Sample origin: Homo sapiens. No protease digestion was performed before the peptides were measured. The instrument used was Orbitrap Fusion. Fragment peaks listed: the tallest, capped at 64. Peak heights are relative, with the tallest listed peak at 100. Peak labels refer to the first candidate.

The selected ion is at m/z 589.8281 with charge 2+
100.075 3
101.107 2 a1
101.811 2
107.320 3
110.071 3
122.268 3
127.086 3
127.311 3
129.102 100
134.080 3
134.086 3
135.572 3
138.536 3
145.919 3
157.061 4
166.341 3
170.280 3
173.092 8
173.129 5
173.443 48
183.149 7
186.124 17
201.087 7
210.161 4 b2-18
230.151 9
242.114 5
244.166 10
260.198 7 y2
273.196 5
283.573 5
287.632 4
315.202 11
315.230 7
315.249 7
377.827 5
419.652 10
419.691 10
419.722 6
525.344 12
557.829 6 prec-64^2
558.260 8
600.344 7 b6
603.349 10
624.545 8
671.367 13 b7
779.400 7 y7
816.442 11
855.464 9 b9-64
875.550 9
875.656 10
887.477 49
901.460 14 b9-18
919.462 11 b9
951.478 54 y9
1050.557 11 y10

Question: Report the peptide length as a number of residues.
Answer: It contains 11 residues.

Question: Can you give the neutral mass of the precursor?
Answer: Mass (neutral) 1177.642 Da, computed as (m/z − 1.00728) × 2.

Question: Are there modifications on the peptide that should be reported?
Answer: Yes, this peptide has oxidation on M8.

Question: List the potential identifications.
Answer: KVATAEAM[Oxidation]TKL (prob. 0.99)

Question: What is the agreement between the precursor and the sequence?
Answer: Error in ppm: +3.4 (calculated m/z 589.8261).

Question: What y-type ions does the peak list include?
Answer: y2, y7, y9 and y10.